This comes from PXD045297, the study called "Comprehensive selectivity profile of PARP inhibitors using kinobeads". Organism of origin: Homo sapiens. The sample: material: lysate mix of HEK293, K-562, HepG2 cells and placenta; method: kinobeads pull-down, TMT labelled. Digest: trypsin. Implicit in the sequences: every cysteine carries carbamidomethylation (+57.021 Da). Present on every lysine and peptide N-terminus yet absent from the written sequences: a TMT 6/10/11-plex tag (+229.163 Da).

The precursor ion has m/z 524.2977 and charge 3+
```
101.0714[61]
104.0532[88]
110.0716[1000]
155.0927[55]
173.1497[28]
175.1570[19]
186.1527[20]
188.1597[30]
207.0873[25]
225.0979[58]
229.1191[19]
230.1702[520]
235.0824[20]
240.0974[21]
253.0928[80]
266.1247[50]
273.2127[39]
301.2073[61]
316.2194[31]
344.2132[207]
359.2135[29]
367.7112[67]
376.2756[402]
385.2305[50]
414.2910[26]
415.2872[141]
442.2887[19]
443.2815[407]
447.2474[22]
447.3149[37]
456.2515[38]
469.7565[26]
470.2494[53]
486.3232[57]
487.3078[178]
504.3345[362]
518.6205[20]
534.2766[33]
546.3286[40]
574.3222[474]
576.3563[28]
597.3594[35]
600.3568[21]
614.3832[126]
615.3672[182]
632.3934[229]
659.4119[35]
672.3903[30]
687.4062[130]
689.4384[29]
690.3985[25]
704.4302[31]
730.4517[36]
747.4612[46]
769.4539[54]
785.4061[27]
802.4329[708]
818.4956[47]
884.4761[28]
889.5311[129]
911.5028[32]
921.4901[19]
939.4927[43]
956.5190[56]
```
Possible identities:
1) NVMIDHQQK, 99%
Mods: only the fixed ones
Calculated mass: 1569.8703 Da
Bond coverage: 8 of 8
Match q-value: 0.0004
From protein: Casein kinase II subunit alpha' (CSNK2A2, P19784)
Position in protein: 162-170
Protein's organism: Homo sapiens
Order not shown by the fragments: none
Fragment assignments:
mz,ion
110.07,H immonium
802.43,b5
230.17,tag ion
574.32,b3
443.28,b2
376.28,y1
504.33,y2
632.39,y3
344.21,b1
615.37,y3-NH3
487.31,y2-NH3
415.29,a2
687.41,b4
614.38,y3-H2O
104.05,M immonium
253.09,DH internal
101.07,Q immonium
225.10,DH-CO internal
486.32,y2-H2O
769.45,y4
470.25,b6 2+
266.12,HQ internal
385.23,y4 2+
939.49,b6
546.33,a3
659.41,a4
534.28,b7 2+
911.50,a6
316.22,a1
884.48,y5
785.41,b5-NH3
518.62,precursor-NH3 3+
921.49,b6-H2O
229.12,ID internal